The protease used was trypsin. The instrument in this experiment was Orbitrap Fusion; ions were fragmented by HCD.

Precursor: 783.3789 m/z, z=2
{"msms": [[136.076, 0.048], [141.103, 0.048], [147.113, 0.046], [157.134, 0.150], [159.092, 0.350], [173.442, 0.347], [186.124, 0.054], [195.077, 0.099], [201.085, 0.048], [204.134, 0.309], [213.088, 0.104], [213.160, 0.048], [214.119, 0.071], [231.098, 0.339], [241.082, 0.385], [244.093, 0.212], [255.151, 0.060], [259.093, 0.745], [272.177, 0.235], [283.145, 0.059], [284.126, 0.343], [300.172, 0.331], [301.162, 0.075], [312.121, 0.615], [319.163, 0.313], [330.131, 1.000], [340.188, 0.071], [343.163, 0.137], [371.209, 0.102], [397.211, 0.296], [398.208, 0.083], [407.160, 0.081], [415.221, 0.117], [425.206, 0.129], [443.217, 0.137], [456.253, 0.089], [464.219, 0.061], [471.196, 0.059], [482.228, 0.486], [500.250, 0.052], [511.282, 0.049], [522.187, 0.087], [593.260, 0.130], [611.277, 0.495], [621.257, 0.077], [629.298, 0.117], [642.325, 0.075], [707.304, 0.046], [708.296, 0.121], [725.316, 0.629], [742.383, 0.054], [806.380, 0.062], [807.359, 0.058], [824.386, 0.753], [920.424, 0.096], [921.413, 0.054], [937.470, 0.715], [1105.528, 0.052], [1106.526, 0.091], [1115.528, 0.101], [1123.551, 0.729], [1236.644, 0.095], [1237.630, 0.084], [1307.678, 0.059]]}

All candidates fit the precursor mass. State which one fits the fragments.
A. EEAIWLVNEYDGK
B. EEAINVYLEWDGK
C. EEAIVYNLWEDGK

A; EEAIWLVNEYDGK. The counts of b and y ions that match are 16 for A, 9 for B and 9 for C.

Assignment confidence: 99%
Ion assignments:
mz,ion
136.076,Imm-Y
147.113,y1
159.092,Imm-W
186.124,y2-H2O
204.134,y2
213.160,int(LV)
214.119,int(VN)
231.098,a2
241.082,b2-H2O
244.093,int(NE)
259.093,b2
272.177,int(IW-CO)
300.172,int(IW)
312.121,b3-H2O
319.163,y3
330.131,b3
343.163,int(VNE)
371.209,int(AIW)
407.160,int(NEY)
415.221,a4
425.206,b4-H2O
443.217,b4
464.219,y4-H2O
482.228,y4
522.187,int(NEYD)
593.260,y5-H2O
611.277,y5
629.298,b5
707.304,y6-H2O
708.296,y6-NH3
725.316,y6
742.383,b6
806.380,y7-H2O
807.359,y7-NH3
824.386,y7
937.470,y8
1105.528,y9-H2O
1106.526,y9-NH3
1123.551,y9
1236.644,y10
1307.678,y11